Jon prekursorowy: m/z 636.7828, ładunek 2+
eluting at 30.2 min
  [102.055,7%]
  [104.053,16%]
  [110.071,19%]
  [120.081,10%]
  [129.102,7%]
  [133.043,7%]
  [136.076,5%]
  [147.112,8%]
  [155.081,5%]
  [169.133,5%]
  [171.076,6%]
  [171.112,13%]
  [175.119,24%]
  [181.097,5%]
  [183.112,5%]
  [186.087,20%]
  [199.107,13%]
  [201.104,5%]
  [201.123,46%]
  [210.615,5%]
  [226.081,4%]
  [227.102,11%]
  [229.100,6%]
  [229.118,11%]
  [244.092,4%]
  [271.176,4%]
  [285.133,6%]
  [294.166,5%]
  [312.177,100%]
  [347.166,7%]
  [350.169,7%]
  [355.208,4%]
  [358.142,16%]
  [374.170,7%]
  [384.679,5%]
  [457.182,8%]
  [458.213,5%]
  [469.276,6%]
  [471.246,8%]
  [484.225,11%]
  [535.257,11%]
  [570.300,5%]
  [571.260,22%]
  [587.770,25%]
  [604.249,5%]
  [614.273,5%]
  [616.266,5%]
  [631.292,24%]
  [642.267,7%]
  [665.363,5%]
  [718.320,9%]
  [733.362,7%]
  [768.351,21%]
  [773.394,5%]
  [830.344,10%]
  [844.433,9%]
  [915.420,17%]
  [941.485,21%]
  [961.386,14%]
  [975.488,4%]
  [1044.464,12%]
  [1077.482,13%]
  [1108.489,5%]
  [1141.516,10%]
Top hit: MPEFHFGDHR
Estimated confidence: 0.99
Modified residues: none; Share of listed intensity explained: 55%; Backbone bonds with an ion: 8 of 9; Stretches of unproven order: G7-D8
Ion assignments: {"immonium E": 102.055, "immonium M": 104.053, "immonium H": 110.071, "immonium F": 120.081, "y1": 175.119, "internal PE-CO": 199.107, "a2": 201.104, "internal PE": 227.102, "b2": 229.100, "internal FH": 285.133, "y2-H2O": 294.166, "y2": 312.177, "b3": 358.142, "internal PEF": 374.170, "y6^2+": 384.679, "internal HFGD": 457.182, "y7^2+": 458.213, "y4": 484.225, "y9^2+": 571.260, "y5-NH3": 614.273, "y5": 631.292, "b5": 642.267, "y6": 768.351, "y7": 915.420, "b8": 961.386, "y8": 1044.464, "y9": 1141.516}

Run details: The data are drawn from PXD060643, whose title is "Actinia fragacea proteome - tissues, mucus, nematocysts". Derived from Actinia fragacea. The sample: extract: SDT buffer protein extract, trypsin digest. The proteins underwent trypsin digestion. Instrument used: Q Exactive HF.